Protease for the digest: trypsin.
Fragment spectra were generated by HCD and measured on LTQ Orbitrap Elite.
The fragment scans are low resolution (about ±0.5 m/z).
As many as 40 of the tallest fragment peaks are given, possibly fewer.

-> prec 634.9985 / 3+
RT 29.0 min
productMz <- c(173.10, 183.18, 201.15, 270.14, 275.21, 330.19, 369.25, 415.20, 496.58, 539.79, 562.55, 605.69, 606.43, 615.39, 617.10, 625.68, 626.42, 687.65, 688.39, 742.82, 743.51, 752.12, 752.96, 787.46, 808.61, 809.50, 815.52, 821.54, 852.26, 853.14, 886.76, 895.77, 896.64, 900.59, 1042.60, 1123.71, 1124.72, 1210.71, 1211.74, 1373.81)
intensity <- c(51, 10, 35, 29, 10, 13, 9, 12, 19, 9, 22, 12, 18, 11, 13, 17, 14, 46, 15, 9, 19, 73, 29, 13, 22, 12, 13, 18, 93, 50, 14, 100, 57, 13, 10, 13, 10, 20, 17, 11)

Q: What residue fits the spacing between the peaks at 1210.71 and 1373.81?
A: The gap comes to 163.10. The residue that fits is tyrosine (Y), residue mass 163.06.

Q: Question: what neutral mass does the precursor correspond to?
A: 1901.974 Da, where the mass equals 3 times (m/z − 1.00728).

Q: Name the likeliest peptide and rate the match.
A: ISSIEYSSSQGQFTLKK
Certainty: very high, 99%
Alternative assignments: n/a

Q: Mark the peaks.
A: 173.10 a2, 183.18 b2-H2O, 201.15 b2, 270.14 b3-H2O, 275.21 y2, 562.55 y10++, 605.69 y11++, 687.65 y12++, 752.12 y13++, 808.61 y14++, 821.54 y7, 852.26 y15++, 895.77 y16++, 1123.71 y10, 1124.72 y10 isotope, 1210.71 y11, 1211.74 y11 isotope, 1373.81 y12

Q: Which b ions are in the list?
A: b2.